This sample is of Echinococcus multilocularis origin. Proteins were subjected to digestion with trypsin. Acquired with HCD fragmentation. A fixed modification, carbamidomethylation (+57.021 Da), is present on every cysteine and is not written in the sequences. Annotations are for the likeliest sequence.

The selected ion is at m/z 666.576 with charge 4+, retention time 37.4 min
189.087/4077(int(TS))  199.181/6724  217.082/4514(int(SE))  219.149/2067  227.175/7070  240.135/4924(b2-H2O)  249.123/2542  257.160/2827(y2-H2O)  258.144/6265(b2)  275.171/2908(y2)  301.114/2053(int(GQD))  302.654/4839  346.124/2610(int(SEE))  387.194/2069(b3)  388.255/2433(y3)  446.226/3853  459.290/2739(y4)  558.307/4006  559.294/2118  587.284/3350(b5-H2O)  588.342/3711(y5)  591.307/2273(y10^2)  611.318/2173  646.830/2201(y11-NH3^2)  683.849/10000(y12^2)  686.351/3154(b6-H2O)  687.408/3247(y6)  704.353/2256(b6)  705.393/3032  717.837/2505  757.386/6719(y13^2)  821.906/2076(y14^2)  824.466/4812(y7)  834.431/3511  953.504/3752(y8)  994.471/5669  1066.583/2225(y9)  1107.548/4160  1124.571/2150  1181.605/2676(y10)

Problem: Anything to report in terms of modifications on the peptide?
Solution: No, there is none to report.

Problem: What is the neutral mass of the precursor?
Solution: The calculation (m/z − 1.00728) × 4 returns 2662.275 Da.

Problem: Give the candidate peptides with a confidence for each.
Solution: EKEAFVTSEEFGQDLEHVEALQK
Confidence: 0.99
Other candidates: none
Probably co-isolated: ILLCEATAAIMK, charge 2, m/z 667.37; its peaks: b2 227.175, y7 705.393, y8 834.431, y9 994.471, y10 1107.548